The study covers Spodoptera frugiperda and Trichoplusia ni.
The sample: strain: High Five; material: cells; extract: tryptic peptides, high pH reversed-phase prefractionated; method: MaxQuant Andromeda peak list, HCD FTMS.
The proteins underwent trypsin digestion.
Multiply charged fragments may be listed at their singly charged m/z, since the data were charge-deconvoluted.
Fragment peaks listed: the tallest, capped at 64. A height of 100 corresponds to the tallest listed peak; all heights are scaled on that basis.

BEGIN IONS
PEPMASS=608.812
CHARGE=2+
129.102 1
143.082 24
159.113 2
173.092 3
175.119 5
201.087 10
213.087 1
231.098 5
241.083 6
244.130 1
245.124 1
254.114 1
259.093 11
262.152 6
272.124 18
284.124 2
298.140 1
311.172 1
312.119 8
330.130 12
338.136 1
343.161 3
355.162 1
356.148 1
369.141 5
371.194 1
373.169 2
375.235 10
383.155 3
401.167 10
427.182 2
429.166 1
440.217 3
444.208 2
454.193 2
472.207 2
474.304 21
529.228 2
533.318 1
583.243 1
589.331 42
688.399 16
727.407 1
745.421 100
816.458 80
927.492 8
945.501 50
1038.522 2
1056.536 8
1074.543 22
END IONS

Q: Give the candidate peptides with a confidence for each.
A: AAEEAGVDVLSR [very high, 99%]

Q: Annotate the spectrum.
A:
y1 175.12
y2 262.15
y3 375.24
y4 474.30
y5 589.33
y6 688.40
y7 745.42
y8 816.46
y9 945.50
y10 1074.54
b2 143.08
b3 272.12
b4 401.17
b5 472.21
b6 529.23
y2-NH3 245.12
y7-H2O 727.41
y9-H2O 927.49
y10-H2O 1056.54
b3-H2O 254.11
b4-H2O 383.16
b5-H2O 454.19
a3 244.13
a5 444.21
internal-AE-CO 173.09
internal-AE 201.09
internal-EE-CO 231.10
internal-EE-H2O 241.08
internal-EE 259.09
internal-AEE-H2O 312.12
internal-AEE 330.13
internal-AGVD 343.16
internal-GVDV 371.19

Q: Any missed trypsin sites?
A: None were missed.